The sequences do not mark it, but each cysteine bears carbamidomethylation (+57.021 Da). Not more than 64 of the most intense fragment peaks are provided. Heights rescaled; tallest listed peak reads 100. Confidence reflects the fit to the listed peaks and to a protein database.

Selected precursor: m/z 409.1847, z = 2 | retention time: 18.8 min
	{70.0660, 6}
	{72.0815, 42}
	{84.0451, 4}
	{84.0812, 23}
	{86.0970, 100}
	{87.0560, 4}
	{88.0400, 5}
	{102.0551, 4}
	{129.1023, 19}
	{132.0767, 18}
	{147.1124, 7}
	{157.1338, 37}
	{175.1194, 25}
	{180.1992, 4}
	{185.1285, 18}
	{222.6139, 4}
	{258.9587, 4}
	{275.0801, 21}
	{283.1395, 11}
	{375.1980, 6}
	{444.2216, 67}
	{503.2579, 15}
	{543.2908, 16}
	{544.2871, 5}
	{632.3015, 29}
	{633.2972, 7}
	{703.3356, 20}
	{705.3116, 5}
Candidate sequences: {"NCVPGDR": "85%"}
Formula: C31H52N12O12S | Theoretical neutral mass: 816.3548 Da | Share of listed intensity explained: 36% | Cleavages seen: 3 of 6 | Stretches of unproven order: N1-C2, P4-D6
Fragment annotation: y1 (175.1194), y4 (444.2216), y4^2 (222.6139), y5 (543.2908), b2 (275.0801), a1 (87.0560), immonium P (70.0660), immonium V (72.0815), immonium D (88.0400)

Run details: Recorded for this sample: organism: Thalassiosira pseudonana; strain: CCMP1335; material: whole cells; treatment: zinc added (no cobalt); time: log phase; medium: EDTA-buffered trace metal seawater medium. Digestion enzyme: trypsin. MS used: Q Exactive.